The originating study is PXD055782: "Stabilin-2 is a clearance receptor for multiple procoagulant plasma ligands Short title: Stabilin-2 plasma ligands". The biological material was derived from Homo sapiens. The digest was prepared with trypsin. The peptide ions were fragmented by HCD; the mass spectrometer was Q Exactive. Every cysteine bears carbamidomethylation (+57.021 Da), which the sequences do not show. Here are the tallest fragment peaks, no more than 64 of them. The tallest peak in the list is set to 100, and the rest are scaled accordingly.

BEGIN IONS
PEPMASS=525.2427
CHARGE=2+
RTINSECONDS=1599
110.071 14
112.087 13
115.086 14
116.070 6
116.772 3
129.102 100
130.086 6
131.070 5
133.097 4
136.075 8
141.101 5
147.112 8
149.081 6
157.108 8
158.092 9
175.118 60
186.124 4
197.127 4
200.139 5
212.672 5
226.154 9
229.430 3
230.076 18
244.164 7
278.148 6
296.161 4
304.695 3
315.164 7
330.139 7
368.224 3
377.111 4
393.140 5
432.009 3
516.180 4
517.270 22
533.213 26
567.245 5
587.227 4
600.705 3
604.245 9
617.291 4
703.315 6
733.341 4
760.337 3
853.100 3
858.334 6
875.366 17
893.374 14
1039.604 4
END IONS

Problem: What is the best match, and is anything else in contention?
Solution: RCTDAVGDR (prob. 99%)

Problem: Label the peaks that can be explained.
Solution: 175.118 y1, 517.270 y5, 733.341 y7, 893.374 y8, 533.213 b4, 604.245 b5, 703.315 b6, 760.337 b7, 875.366 b8, 157.108 y1-H2O, 158.092 y1-NH3, 330.139 y3-NH3, 516.180 b4-NH3, 587.227 b5-NH3, 858.334 b8-NH3, 377.111 internal-CTD, 112.087 immonium R-NH3

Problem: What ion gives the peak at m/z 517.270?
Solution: That's y5 at m/z 517.270, in other words the last 5 residues (AVGDR), charge 1+.

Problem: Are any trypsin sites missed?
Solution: 1 missed, following R1.

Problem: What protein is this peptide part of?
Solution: Complement component C9 (C9, P02748), residues 77 to 85.